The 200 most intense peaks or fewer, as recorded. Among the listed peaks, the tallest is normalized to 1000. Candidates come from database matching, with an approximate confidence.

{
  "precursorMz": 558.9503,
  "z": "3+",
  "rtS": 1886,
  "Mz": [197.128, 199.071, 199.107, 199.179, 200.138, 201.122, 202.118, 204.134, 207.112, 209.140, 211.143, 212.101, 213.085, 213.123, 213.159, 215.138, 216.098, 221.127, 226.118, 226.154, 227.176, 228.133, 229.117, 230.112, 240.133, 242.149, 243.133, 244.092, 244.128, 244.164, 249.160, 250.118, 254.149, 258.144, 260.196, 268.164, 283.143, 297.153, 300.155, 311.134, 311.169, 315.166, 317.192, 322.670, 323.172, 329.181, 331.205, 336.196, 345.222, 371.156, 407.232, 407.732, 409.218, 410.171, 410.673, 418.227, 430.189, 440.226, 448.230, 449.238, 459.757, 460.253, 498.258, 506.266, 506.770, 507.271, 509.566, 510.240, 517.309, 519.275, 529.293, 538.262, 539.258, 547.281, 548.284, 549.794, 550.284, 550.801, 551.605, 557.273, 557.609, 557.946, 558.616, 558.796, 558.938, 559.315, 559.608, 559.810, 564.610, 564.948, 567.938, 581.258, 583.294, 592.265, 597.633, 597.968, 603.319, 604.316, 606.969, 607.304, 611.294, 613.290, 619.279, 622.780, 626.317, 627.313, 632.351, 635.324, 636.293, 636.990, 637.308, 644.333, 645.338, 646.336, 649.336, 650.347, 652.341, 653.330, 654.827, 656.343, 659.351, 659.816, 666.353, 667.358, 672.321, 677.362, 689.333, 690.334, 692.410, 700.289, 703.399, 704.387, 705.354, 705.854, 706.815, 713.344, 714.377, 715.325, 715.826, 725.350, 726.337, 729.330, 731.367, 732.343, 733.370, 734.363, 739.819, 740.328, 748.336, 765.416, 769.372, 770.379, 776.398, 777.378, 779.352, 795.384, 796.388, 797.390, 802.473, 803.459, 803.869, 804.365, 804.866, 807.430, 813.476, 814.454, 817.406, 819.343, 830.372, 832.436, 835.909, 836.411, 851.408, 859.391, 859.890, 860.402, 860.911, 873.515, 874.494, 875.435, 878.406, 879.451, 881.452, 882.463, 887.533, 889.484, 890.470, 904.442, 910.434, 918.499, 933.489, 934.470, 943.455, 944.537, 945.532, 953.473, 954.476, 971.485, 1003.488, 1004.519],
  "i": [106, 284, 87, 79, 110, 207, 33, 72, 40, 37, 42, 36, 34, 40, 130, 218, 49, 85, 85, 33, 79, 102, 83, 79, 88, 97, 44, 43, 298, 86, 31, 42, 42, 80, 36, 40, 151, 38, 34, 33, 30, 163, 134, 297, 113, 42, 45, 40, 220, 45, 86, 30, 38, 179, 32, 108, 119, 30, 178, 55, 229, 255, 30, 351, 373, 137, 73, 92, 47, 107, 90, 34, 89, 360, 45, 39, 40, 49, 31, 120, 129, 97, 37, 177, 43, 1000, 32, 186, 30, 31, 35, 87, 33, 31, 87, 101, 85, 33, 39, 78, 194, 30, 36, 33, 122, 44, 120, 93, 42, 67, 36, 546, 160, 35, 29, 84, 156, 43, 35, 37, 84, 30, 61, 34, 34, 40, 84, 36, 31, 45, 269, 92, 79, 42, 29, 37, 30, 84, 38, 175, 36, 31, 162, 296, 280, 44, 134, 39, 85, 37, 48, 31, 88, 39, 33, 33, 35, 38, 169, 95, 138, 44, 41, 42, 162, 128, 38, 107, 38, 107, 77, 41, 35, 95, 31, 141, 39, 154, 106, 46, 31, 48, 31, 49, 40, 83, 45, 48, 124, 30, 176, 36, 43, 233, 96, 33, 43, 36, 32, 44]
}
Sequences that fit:
1. AATSHAILNANYMAAR (90%)
Calculated mass: 1673.8308 Da | Precursor mass error: -1.0 ppm | Share of listed intensity explained: 10% | Bonds covered: 9 of 15 | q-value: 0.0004 | Source protein: Glycine cleavage system P protein (GDCP, B7G5Z8) | Precursor neutral mass: 1673.829 Da | Stretches of unproven order: A1-T3, S4-A6, A14-R16
Peak labels:
317.192: y3 +AAR
448.230: y4 +M
611.294: y5 +Y
725.350: y6 +N
796.388: y7 +A
910.434: y8 +N
244.128: b3 +AAT
539.258: b6 +SHA
652.341: b7 +I
765.416: b8 +L
879.451: b9 +N
779.352: y7-NH3
226.118: b3-H2O
933.489: b10-NH3

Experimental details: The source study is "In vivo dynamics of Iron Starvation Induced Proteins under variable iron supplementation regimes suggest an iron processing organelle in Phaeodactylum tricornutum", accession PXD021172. Sampled organism(s): Phaeodactylum tricornutum. Experimental condition: material: cells. The enzyme used for digestion was trypsin. These spectra were measured on Q Exactive Plus.